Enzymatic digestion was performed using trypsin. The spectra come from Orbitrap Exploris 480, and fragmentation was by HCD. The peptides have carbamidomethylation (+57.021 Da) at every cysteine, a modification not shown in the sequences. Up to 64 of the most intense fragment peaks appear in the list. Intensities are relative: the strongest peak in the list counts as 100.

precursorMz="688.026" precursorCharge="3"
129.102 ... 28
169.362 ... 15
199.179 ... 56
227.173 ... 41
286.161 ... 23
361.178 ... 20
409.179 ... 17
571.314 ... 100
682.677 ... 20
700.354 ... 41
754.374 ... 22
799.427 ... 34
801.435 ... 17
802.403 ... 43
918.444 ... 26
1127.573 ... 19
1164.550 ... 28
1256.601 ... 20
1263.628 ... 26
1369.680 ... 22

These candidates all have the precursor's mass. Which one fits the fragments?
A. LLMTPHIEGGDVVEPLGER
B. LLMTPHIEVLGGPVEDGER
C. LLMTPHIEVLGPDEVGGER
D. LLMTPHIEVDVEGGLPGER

Candidate A, LLMTPHIEGGDVVEPLGER. Totals of matched b and y ions: 12 for A, 7 for B, 7 for C and 9 for D.

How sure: 0.99
Peak assignments:
  199.18 a2+
  227.17 b2+
  286.16 y5++
  361.18 y3+
  571.31 y5+
  700.35 y6+
  799.43 y7+
  802.40 y15++
  918.44 y17++
  1164.55 b11+
  1256.60 y12+
  1263.63 b12+
  1369.68 y13+